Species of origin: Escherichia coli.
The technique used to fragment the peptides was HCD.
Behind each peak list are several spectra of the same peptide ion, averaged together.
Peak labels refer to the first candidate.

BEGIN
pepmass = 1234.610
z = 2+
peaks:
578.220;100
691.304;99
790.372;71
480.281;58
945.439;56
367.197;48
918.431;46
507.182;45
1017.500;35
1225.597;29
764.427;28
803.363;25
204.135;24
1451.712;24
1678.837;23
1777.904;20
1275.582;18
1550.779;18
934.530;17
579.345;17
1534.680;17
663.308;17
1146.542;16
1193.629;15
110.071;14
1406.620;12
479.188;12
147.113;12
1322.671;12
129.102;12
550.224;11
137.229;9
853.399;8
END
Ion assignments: 147.113 = y1 +K, 204.135 = y2 +G, 367.197 = y3 +Y, 480.281 = y4 +L, 579.345 = y5 +V, 764.427 = y7 +NA, 934.530 = y9 +AV, 1193.629 = y11 +MQ, 1322.671 = y12 +E, 1451.712 = y13 +E, 1550.779 = y14 +V, 1678.837 = y15 +Q, 1777.904 = y16 +V, 507.182 = b4, 578.220 = b5 +A, 691.304 = b6 +I, 790.372 = b7 +V, 918.431 = b8 +Q, 1017.500 = b9 +V, 1146.542 = b10 +E, 1275.582 = b11 +E, 1406.620 = b12 +M, 1534.680 = b13 +Q, 803.363 = b14++ +A, 945.439 = b17++ +VNA, 129.102 = y1-H2O, 479.188 = a4, 550.224 = a5, 663.308 = a6, 1225.597 = parent-H2O++, 110.071 = immonium H
Ranking:
* Q[Gln->pyro-Glu]EEHAIVQVEEMQAVNAVLYGK | high, 99%
Modifications: cyclisation to pyroglutamate on Q1; Elemental formula: C108H170N28O36S; Calculated monoisotopic mass: 2467.2053 Da; Backbone bonds with an ion: 17 of 21; Residues whose order the peaks leave open: Q1-H4, N16-A17